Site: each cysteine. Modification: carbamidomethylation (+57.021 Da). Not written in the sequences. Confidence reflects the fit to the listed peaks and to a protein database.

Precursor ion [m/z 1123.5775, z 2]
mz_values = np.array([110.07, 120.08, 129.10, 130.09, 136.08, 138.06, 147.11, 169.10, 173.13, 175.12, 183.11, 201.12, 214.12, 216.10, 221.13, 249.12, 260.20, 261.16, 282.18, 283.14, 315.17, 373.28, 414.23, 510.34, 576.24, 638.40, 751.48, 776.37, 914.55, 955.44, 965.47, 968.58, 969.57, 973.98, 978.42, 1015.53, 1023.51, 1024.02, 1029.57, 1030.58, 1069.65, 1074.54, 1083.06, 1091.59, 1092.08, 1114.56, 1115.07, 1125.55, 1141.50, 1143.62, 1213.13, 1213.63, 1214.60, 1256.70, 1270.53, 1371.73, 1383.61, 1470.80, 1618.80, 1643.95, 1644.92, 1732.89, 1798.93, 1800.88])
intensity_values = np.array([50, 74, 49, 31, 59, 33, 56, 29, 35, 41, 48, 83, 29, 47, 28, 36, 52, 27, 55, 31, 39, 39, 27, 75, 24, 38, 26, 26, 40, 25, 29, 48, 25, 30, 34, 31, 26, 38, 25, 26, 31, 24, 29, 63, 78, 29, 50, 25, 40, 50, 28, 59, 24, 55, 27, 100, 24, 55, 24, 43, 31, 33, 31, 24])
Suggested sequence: VTVNTNM(ox)VDLNDYLQHILK
Assignment confidence: 0.99
Mods: oxidation on M7
Precursor mass error: -0.4 ppm
Bonds covered: 15 of 18
Protein's organism: Homo sapiens
Residues whose order the peaks leave open: V1-T2, T5-M7
Assignments: 1371.73 -> y11; 201.12 -> b2; 510.34 -> y4; 136.08 -> immonium Y; 147.11 -> y1; 1470.80 -> y12; 1256.70 -> y10; 282.18 -> b3-H2O; 260.20 -> y2; 1115.07 -> precursor-NH3(2+); 110.07 -> immonium H; 1143.62 -> y9; 129.10 -> y1-H2O; 183.11 -> b2-H2O; 216.10 -> int(NT); 914.55 -> y7; 373.28 -> y3; 315.17 -> int(TVN); 638.40 -> y5; 1024.02 -> y17(2+)+i; 173.13 -> a2; 130.09 -> y1-NH3; 973.98 -> y16(2+); 965.47 -> y16-NH3(2+); 214.12 -> int(VN); 414.23 -> b4; 751.48 -> y6; 1030.58 -> y8+i; 1023.51 -> y17(2+); 776.37 -> b7; 1029.57 -> y8

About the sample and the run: Species sampled: Homo sapiens. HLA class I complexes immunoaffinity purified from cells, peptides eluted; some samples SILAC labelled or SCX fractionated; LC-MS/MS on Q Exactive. Sample details: material: cells; extract: HLA class I bound peptides (immunoprecipitation); fraction: SCX fraction 2. Note that fragmentation was by HCD.